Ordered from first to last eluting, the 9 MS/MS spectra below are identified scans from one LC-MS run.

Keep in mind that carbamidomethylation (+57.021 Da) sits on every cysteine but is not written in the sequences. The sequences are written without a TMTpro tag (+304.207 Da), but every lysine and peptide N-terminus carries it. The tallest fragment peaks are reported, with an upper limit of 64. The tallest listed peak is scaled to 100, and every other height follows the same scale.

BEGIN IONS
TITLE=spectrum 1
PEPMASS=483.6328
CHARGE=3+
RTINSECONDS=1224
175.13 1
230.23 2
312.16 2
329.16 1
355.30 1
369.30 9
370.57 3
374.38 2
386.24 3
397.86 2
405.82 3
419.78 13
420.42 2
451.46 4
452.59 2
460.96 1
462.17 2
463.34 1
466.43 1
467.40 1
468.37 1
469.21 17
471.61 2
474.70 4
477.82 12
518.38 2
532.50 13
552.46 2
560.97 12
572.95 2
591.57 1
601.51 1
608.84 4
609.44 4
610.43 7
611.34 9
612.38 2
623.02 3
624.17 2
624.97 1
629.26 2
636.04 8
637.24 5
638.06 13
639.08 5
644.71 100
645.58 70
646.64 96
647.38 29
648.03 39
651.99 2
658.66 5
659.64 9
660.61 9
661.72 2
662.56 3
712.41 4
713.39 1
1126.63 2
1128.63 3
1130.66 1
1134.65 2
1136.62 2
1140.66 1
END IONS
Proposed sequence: KTPQGPGR
Confidence: fairly high
PTMs: only the fixed ones | Theoretical neutral mass: 1447.8756 Da | Backbone bonds with an ion: 6 of 7 | Measured neutral mass: 1447.877 Da
Assigned peaks: y4 386.24; y6 611.34; y7 712.41; b1^2 369.30; b2^2 419.78; b4^2 532.50; b5^2 560.97; b6^2 609.44; b7^2 638.06; p-18^3 477.82; y6 iso1 612.38; y7 iso1 713.39

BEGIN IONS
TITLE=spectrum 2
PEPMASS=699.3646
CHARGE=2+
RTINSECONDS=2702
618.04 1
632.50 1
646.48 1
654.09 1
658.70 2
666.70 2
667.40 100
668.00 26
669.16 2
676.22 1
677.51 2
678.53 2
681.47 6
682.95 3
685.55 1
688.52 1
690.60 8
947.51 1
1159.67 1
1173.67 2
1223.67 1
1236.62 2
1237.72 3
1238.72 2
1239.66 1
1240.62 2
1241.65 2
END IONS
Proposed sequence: QQM[Oxidation]LCLER
Confidence: fairly high
PTMs: oxidation on M3 | Theoretical neutral mass: 1396.7127 Da | Backbone bonds with an ion: 0 of 7 | Protein match: Neural proliferation differentiation and control protein 1 (Npdc1, F7EWX9) | Measured neutral mass: 1396.715 Da
Assigned peaks: none made

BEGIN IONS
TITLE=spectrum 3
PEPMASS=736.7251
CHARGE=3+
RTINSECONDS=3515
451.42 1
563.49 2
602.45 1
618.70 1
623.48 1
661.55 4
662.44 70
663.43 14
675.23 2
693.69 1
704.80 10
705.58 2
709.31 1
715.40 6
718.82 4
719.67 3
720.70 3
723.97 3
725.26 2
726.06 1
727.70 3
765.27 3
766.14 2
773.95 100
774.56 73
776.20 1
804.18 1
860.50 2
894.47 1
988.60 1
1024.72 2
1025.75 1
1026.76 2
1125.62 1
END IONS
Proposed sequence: EIDPPVQHQEEIVQSR
Confidence: fairly high
PTMs: only the fixed ones | Theoretical neutral mass: 2207.1507 Da | Backbone bonds with an ion: 1 of 15 | Protein match: Extracellular matrix protein 1 (Ecm1, Q62894) | Measured neutral mass: 2207.153 Da
Assigned peaks: y13^2 773.95; b3 662.44; b3 iso1 663.43

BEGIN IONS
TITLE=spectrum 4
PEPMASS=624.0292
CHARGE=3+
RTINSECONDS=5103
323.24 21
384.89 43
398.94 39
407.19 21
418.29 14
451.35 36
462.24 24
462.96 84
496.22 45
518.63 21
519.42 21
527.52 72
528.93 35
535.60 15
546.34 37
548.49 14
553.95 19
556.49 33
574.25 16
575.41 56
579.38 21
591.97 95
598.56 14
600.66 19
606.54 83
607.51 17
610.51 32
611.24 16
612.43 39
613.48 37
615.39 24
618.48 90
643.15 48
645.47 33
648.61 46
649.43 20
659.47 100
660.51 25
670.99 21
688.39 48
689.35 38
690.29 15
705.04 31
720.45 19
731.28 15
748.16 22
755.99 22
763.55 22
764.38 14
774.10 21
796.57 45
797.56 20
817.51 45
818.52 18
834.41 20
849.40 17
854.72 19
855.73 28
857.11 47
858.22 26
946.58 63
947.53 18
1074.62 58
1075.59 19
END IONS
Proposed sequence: IQIHQEEILSSLR
Confidence: high
PTMs: only the fixed ones | Theoretical neutral mass: 1869.0645 Da | Backbone bonds with an ion: 9 of 12 | Measured neutral mass: 1869.066 Da
Assigned peaks: y4 462.24; y5 575.41; y6 688.39; y7 817.51; y8 946.58; y9 1074.62; y10^2 606.54; b1 418.29; b2 546.34; b3 659.47; b4 796.57; b4^2 398.94; b5^2 462.96; b6^2 527.52; b7^2 591.97; b8^2 648.61; b9^2 705.04; b3 iso1 660.51; b4 iso1 797.56; y7 iso1 818.52; y8 iso1 947.53; y9 iso1 1075.59

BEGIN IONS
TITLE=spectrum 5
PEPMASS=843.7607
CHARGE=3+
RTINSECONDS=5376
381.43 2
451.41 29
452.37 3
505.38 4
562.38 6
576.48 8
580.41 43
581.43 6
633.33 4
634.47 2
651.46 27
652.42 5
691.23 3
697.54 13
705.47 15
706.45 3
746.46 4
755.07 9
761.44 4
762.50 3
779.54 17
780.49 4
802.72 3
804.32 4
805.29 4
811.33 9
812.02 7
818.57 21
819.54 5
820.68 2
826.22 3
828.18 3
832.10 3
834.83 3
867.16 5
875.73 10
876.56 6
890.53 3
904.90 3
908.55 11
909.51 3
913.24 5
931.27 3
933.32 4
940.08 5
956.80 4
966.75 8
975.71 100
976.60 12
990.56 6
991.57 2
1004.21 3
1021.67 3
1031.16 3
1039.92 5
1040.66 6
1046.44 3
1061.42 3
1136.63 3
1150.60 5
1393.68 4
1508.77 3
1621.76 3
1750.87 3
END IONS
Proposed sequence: SLAELGDCNEDLEQAEK
Confidence: high
PTMs: only the fixed ones | Theoretical neutral mass: 2528.2561 Da | Backbone bonds with an ion: 14 of 16 | Measured neutral mass: 2528.260 Da
Assigned peaks: y1 451.41; y2 580.41; y3 651.46; y4 779.54; y5 908.55; y6 1021.67; y7 1136.63; y11^2 828.18; y13^2 913.24; b2 505.38; b3 576.48; b4 705.47; b5 818.57; b7 990.56; b8 1150.60; b10 1393.68; b10^2 697.54; b11 1508.77; b11^2 755.07; b12 1621.76; b12^2 811.33; b13 1750.87; b14^2 940.08; b15^2 975.71; y2-18 562.38; y5-18 890.53; b16-18^2 1031.16; b13^2 or b6 875.73; y1 iso1 452.37; y2 iso1 581.43; y3 iso1 652.42; b4 iso1 706.45; y4 iso1 780.49; b5 iso1 819.54; y5 iso1 909.51; b7 iso1 991.57

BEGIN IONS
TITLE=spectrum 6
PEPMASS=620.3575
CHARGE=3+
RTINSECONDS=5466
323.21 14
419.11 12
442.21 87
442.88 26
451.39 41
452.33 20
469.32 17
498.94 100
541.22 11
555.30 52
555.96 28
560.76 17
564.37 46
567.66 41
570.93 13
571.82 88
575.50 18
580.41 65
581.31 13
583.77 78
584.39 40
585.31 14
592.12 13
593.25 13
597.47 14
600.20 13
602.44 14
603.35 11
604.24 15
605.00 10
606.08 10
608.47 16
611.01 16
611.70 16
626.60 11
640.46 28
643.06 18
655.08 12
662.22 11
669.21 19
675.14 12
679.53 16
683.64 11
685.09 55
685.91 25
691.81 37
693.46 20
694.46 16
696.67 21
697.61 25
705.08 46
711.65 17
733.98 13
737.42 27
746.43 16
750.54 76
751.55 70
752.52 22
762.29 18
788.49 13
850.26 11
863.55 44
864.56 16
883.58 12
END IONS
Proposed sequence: DYYHILGIEK
Confidence: high
PTMs: only the fixed ones | Theoretical neutral mass: 1858.0486 Da | Backbone bonds with an ion: 7 of 9 | Protein match: DnaJ (Hsp40) homolog, subfamily B, member 4 (Dnajb4, A0A9K3Y755) | Measured neutral mass: 1858.051 Da
Assigned peaks: y1 451.39; y2 580.41; y3 693.46; y4 750.54; y5 863.55; b3 746.43; b4^2 442.21; b5^2 498.94; b7^2 583.77; b8^2 640.46; b9^2 705.08; b6^2 or a2 555.30; y2 iso1 581.31; y5 iso1 864.56

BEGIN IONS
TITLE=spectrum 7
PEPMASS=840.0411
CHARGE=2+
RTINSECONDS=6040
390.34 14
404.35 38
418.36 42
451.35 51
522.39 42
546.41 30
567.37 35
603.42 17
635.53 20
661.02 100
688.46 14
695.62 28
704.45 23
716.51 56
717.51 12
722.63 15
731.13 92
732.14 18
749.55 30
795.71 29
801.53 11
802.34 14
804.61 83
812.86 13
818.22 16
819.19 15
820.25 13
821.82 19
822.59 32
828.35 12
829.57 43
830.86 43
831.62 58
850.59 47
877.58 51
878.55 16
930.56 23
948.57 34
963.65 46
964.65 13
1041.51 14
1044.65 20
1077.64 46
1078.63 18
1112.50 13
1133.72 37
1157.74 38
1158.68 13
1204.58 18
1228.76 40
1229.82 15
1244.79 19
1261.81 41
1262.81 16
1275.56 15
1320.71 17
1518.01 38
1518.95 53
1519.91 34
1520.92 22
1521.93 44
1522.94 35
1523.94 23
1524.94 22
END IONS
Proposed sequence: IQGLITNLAK
Confidence: high
PTMs: only the fixed ones | Theoretical neutral mass: 1678.0638 Da | Backbone bonds with an ion: 9 of 9 | Measured neutral mass: 1678.068 Da
Assigned peaks: y1 451.35; y2 522.39; y3 635.53; y4 749.55; y5 850.59; y6 963.65; y8 1133.72; y8^2 567.37; y9 1261.81; b1 418.36; b2 546.41; b3 603.42; b4 716.51; b5 829.57; b6 930.56; b7 1044.65; b8 1157.74; b9 1228.76; y9-17 1244.79; a1 390.34; a4 688.46; a5 801.53; p-18^2 830.86; b4 iso1 717.51; y6 iso1 964.65; b8 iso1 1158.68; b9 iso1 1229.82; y9 iso1 1262.81

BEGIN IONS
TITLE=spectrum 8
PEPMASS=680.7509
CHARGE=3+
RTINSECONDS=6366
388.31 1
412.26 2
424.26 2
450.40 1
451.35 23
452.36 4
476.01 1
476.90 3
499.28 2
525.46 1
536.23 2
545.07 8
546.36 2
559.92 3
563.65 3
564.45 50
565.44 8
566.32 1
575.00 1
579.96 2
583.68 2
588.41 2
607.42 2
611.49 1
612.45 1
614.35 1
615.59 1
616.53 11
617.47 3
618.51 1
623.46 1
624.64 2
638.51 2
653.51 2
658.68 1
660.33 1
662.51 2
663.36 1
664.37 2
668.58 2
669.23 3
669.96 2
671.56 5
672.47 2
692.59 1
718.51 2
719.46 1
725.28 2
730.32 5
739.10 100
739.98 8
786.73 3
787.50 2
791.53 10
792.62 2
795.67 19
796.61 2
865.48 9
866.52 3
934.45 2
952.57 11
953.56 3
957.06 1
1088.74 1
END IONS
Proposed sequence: LAQTFSPSINILK
Confidence: high
PTMs: only the fixed ones | Theoretical neutral mass: 2039.2276 Da | Backbone bonds with an ion: 5 of 12 | Measured neutral mass: 2039.231 Da
Assigned peaks: y1 451.35; y2 564.45; y4 791.53; y7^2 545.07; y8^2 588.41; b5 865.48; b6 952.57; b6^2 476.90; b11^2 739.10; b12^2 795.67; b8-18^2 559.92; b9-18^2 616.53; y1 iso1 452.36; y2 iso1 565.44; y4 iso1 792.62; b5 iso1 866.52; b6 iso1 953.56

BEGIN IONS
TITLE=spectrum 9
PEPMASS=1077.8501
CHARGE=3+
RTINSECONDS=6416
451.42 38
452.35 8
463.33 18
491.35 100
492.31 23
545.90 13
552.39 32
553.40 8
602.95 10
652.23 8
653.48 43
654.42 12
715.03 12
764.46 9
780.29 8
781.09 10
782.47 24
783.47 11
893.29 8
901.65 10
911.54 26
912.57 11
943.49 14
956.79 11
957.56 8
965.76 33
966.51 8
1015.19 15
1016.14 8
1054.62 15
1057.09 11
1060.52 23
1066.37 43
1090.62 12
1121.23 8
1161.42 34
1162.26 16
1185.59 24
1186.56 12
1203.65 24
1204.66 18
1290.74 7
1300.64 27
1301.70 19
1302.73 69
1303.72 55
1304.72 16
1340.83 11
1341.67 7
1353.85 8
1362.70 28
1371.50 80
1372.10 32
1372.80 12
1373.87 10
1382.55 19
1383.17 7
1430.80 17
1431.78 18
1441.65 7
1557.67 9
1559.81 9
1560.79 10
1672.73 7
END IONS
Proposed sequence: WPPEEFLVQEDEQDNCEETTK
Confidence: high
PTMs: only the fixed ones | Theoretical neutral mass: 3230.5211 Da | Backbone bonds with an ion: 16 of 20 | Protein match: Protein LBH (Lbh, A0ABK0LJW8) | Measured neutral mass: 3230.528 Da
Assigned peaks: y1 451.42; y2 552.39; y3 653.48; y4 782.47; y5 911.54; y7 1185.59; y8 1300.64; y9^2 715.03; y10 1557.67; y11 1672.73; y12^2 901.65; y13^2 965.76; y20^2 1371.50; b1 491.35; b5 943.49; b6 1090.62; b7 1203.65; b8 1302.73; b9 1430.80; b10 1559.81; b10^2 780.29; b16^2 1161.42; b19^2 1340.83; y4-18 764.46; y6-17 1054.62; a1 463.33; y14^2 or b14-18^2 1015.19; y1 iso1 452.35; b1 iso1 492.31; y2 iso1 553.40; y3 iso1 654.42; y4 iso1 783.47; y5 iso1 912.57; y7 iso1 1186.56; b7 iso1 1204.66; y8 iso1 1301.70; b8 iso1 1303.72; b9 iso1 1431.78; b10 iso1 1560.79

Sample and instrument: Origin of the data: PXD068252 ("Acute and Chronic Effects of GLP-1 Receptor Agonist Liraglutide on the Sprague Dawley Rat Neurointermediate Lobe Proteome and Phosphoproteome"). The sample was obtained from Rattus norvegicus. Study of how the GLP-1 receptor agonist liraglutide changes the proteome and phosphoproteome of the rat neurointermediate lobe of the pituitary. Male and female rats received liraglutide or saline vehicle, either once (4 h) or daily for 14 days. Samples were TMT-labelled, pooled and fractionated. Trypsin digestion, TMTpro 16-plex labelling, high pH reversed-phase fractionation (20 fractions), optional TiO2/FeNTA phosphopeptide enrichment, nano-LC-MS/MS on Orbitrap Fusion Lumos. Protein cleavage by trypsin. Fragmentation by CID; spectra measured on Orbitrap Fusion Lumos. Fragment masses are of low resolution, good to about 0.5 m/z.